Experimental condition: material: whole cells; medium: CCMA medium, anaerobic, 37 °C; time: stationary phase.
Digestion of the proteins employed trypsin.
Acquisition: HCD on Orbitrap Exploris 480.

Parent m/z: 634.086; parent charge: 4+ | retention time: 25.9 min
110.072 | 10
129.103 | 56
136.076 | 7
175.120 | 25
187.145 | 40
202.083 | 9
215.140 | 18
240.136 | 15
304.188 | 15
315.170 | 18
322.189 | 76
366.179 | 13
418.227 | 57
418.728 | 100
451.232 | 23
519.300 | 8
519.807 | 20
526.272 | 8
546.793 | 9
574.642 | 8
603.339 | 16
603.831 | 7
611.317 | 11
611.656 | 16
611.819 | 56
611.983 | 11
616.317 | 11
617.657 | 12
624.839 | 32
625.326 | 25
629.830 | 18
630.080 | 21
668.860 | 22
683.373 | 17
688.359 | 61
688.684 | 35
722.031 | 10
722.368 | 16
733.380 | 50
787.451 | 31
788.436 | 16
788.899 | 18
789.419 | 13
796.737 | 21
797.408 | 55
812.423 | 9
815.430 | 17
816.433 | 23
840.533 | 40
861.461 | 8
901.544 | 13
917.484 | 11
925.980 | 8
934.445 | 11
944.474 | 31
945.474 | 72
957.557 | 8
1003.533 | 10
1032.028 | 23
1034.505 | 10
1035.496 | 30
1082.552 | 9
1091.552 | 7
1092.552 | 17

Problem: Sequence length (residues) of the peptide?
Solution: Residue count: 20.

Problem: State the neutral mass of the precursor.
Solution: The expression (m/z − 1.00728) × 4 evaluates to 2532.315 Da.

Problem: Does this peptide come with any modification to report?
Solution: Negative.

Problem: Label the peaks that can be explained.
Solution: {"175.120": "y1", "304.188": "y4²⁺", "546.793": "y8²⁺", "603.339": "y9²⁺", "668.860": "y10²⁺", "733.380": "y11²⁺", "797.408": "y12²⁺", "861.461": "y13²⁺", "574.642": "y13³⁺", "925.980": "y14²⁺", "617.657": "y14³⁺", "1032.028": "y16²⁺", "688.359": "y16³⁺", "1082.552": "y17²⁺", "722.031": "y17³⁺", "683.373": "b6", "812.423": "b7", "788.899": "y12-NH3²⁺", "240.136": "b2-NH3", "526.272": "b9-NH3²⁺", "629.830": "prec-NH3⁴⁺", "136.076": "imm. Y", "630.080": "prec-NH3⁴⁺ 13C", "722.368": "y17³⁺ 13C"}

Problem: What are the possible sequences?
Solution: KQLTPDEKQEMLEQIDLYRR
Match confidence: 99%

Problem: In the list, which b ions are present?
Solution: b6 and b7.

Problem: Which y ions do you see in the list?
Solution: y1, y4, y8, y9, y10, y11, y12, y13, y14, y16 and y17.

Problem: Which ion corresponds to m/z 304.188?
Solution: The m/z 304.188 peak is y4²⁺, meaning the last 4 residues (LYRR), charge 2+.